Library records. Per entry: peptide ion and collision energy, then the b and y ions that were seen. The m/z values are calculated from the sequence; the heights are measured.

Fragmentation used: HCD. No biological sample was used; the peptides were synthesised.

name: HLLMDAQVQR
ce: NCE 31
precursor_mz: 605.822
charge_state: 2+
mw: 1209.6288
peak_list:
  - [175.119, 11, "y1"]
  - [251.150, 78, "b2"]
  - [364.234, 10, "b3"]
  - [495.275, 3, "b4"]
  - [537.292, 2, "y9++"]
  - [601.342, 27, "y5"]
  - [610.302, 4, "b5"]
  - [716.369, 17, "y6"]
  - [809.397, 3, "b7"]
  - [847.409, 31, "y7"]
  - [908.466, 2, "b8"]
  - [960.493, 100, "y8"]
  - [1073.577, 35, "y9"]

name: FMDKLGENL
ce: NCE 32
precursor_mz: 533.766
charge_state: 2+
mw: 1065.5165
peak_list:
  - [132.102, 22, "y1"]
  - [246.145, 15, "y2"]
  - [279.116, 16, "b2"]
  - [394.143, 9, "b3"]
  - [432.209, 3, "y4"]
  - [468.218, 1, "b8++"]
  - [522.238, 10, "b4"]
  - [545.293, 12, "y5"]
  - [635.322, 21, "b5"]
  - [673.388, 18, "y6"]
  - [692.344, 8, "b6"]
  - [788.415, 100, "y7"]
  - [821.386, 15, "b7"]
  - [919.455, 43, "y8"]
  - [935.429, 10, "b8"]

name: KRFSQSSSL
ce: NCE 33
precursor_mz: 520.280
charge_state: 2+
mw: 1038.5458
peak_list:
  - [132.102, 50, "y1"]
  - [219.134, 100, "y2"]
  - [260.156, 2, "b4++"]
  - [285.203, 20, "b2"]
  - [306.166, 8, "y3"]
  - [324.185, 6, "b5++"]
  - [367.701, 16, "b6++"]
  - [393.198, 20, "y4"]
  - [411.217, 26, "b7++"]
  - [454.733, 38, "b8++"]
  - [519.304, 13, "b4"]
  - [647.362, 62, "b5"]
  - [734.394, 31, "b6"]
  - [755.357, 5, "y7"]
  - [821.426, 32, "b7"]
  - [908.458, 20, "b8"]
  - [911.458, 20, "y8"]

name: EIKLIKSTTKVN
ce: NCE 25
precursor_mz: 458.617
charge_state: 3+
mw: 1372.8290
peak_list:
  - [133.061, 85, "y1"]
  - [232.129, 18, "y2"]
  - [243.134, 20, "b2"]
  - [281.663, 9, "y5++"]
  - [325.179, 41, "y6++"]
  - [360.224, 15, "y3"]
  - [363.250, 9, "b6++"]
  - [371.229, 8, "b3"]
  - [389.227, 59, "y7++"]
  - [406.766, 10, "b7++"]
  - [445.769, 24, "y8++"]
  - [457.289, 2, "b8++"]
  - [461.272, 58, "y4"]
  - [484.313, 19, "b4"]
  - [502.311, 47, "y9++"]
  - [562.320, 44, "y5"]
  - [566.358, 100, "y10++"]
  - [571.861, 6, "b10++"]
  - [597.397, 15, "b5"]
  - [621.395, 15, "b11++"]
  - [622.900, 7, "y11++"]
  - [649.352, 82, "y6"]
  - [725.492, 5, "b6"]
  - [777.446, 7, "y7"]
  - [890.531, 1, "y8"]

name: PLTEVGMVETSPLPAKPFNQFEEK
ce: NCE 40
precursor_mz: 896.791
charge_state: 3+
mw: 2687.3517
peak_list:
  - [147.113, 22, "y1"]
  - [203.103, 15, "y3++"]
  - [211.144, 100, "b2"]
  - [276.155, 15, "y2"]
  - [312.192, 42, "b3"]
  - [405.198, 9, "y3"]
  - [441.234, 48, "b4"]
  - [540.303, 14, "b5"]
  - [552.266, 18, "y4"]
  - [597.324, 13, "b6"]
  - [667.841, 4, "y11++"]
  - [680.325, 7, "y5"]
  - [728.365, 17, "b7"]
  - [794.368, 14, "y6"]
  - [827.433, 9, "b8"]
  - [941.436, 11, "y7"]
  - [956.476, 9, "b9"]
  - [1038.489, 59, "y8"]
  - [1166.584, 10, "y9"]
  - [1334.674, 18, "y11"]

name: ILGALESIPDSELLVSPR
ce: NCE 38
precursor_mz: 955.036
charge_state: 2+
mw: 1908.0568
peak_list:
  - [175.119, 7, "y1"]
  - [227.175, 12, "b2"]
  - [272.172, 9, "y2"]
  - [284.197, 22, "b3"]
  - [355.234, 18, "b4"]
  - [359.204, 16, "y3"]
  - [458.272, 5, "y4"]
  - [468.318, 2, "b5"]
  - [508.275, 2, "y9++"]
  - [556.801, 1, "y10++"]
  - [571.356, 5, "y5"]
  - [597.361, 1, "b6"]
  - [684.440, 10, "y6"]
  - [813.483, 2, "y7"]
  - [900.515, 41, "y8"]
  - [1015.542, 4, "y9"]
  - [1096.589, 1, "b11"]
  - [1112.595, 100, "y10"]
  - [1225.679, 9, "y11"]
  - [1312.711, 19, "y12"]
  - [1441.753, 10, "y13"]
  - [1554.837, 5, "y14"]
  - [1682.896, 1, "y16"]

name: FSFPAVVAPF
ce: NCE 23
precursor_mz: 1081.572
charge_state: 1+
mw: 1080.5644
peak_list:
  - [263.139, 13, "y2"]
  - [334.176, 10, "y3"]
  - [550.266, 8, "b5"]
  - [649.334, 36, "b6"]
  - [700.403, 27, "y7"]
  - [748.403, 50, "b7"]
  - [819.440, 100, "b8"]
  - [847.471, 10, "y8"]

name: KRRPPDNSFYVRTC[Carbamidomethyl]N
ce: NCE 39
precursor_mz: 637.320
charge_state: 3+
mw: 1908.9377
peak_list:
  - [133.061, 10, "y1"]
  - [221.156, 3, "b3++"]
  - [285.203, 3, "b2"]
  - [293.091, 7, "y2"]
  - [318.209, 3, "b5++"]
  - [375.722, 100, "b6++"]
  - [394.139, 2, "y3"]
  - [432.744, 4, "b7++"]
  - [441.304, 5, "b3"]
  - [476.260, 3, "b8++"]
  - [549.794, 10, "b9++"]
  - [550.240, 5, "y4"]
  - [631.325, 17, "b10++"]
  - [649.309, 11, "y5"]
  - [680.860, 7, "b11++"]
  - [735.328, 3, "y12++"]
  - [812.372, 17, "y6"]
  - [813.378, 7, "y13++"]
  - [959.440, 7, "y7"]
  - [1046.472, 10, "y8"]
  - [1160.515, 13, "y9"]

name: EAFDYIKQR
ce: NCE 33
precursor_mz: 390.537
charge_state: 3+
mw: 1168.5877
peak_list:
  - [175.119, 19, "y1"]
  - [201.087, 1, "b2"]
  - [216.140, 2, "y3++"]
  - [272.682, 10, "y4++"]
  - [303.178, 27, "y2"]
  - [354.214, 32, "y5++"]
  - [411.727, 46, "y6++"]
  - [431.272, 100, "y3"]
  - [485.261, 26, "y7++"]
  - [520.780, 2, "y8++"]
  - [544.357, 65, "y4"]
  - [707.420, 35, "y5"]
  - [822.447, 31, "y6"]

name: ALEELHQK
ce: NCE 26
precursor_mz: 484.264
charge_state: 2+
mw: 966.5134
peak_list:
  - [147.113, 5, "y1"]
  - [185.128, 36, "b2"]
  - [275.171, 10, "y2"]
  - [314.171, 6, "b3"]
  - [327.682, 1, "y5++"]
  - [392.203, 21, "y6++"]
  - [412.230, 15, "y3"]
  - [443.214, 6, "b4"]
  - [448.745, 31, "y7++"]
  - [525.314, 15, "y4"]
  - [556.298, 2, "b5"]
  - [654.357, 29, "y5"]
  - [693.357, 8, "b6"]
  - [783.400, 100, "y6"]
  - [821.415, 5, "b7"]
  - [896.484, 3, "y7"]

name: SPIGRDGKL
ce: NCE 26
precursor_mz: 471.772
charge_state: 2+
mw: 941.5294
peak_list:
  - [132.102, 5, "y1"]
  - [185.092, 37, "b2"]
  - [260.197, 2, "y2"]
  - [298.176, 12, "b3"]
  - [317.218, 18, "y3"]
  - [323.188, 2, "y6++"]
  - [355.198, 1, "b4"]
  - [379.730, 20, "y7++"]
  - [406.225, 71, "b8++"]
  - [428.256, 100, "y8++"]
  - [432.245, 2, "y4"]
  - [511.299, 2, "b5"]
  - [588.346, 2, "y5"]
  - [626.326, 31, "b6"]
  - [645.368, 73, "y6"]
  - [683.347, 6, "b7"]
  - [758.452, 59, "y7"]
  - [811.442, 11, "b8"]
  - [855.505, 5, "y8"]

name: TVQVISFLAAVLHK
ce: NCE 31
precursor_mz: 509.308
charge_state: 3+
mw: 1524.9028
peak_list:
  - [147.113, 10, "y1"]
  - [201.123, 64, "b2"]
  - [284.172, 42, "y2"]
  - [319.703, 10, "y6++"]
  - [329.182, 20, "b3"]
  - [376.245, 8, "y7++"]
  - [397.256, 29, "y3"]
  - [428.250, 15, "b4"]
  - [449.779, 8, "y8++"]
  - [493.295, 28, "y9++"]
  - [496.324, 23, "y4"]
  - [541.334, 3, "b5"]
  - [549.837, 23, "y10++"]
  - [567.361, 55, "y5"]
  - [599.371, 15, "y11++"]
  - [628.366, 6, "b6"]
  - [638.398, 100, "y6"]
  - [663.401, 19, "y12++"]
  - [751.482, 55, "y7"]
  - [775.435, 4, "b7"]
  - [898.551, 28, "y8"]
  - [985.583, 81, "y9"]
  - [1098.667, 53, "y10"]
  - [1197.735, 4, "y11"]

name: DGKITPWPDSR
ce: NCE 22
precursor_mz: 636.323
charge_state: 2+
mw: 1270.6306
peak_list:
  - [175.119, 3, "y1"]
  - [262.151, 70, "y2"]
  - [301.151, 36, "b3"]
  - [377.178, 1, "y3"]
  - [379.185, 1, "y6++"]
  - [414.235, 60, "b4"]
  - [474.231, 16, "y4"]
  - [515.282, 63, "b5"]
  - [550.298, 15, "y9++"]
  - [578.809, 57, "y10++"]
  - [612.335, 3, "b6"]
  - [660.310, 4, "y5"]
  - [757.363, 100, "y6"]
  - [798.414, 9, "b7"]
  - [858.410, 79, "y7"]
  - [895.467, 1, "b8"]
  - [971.495, 40, "y8"]
  - [1010.494, 35, "b9"]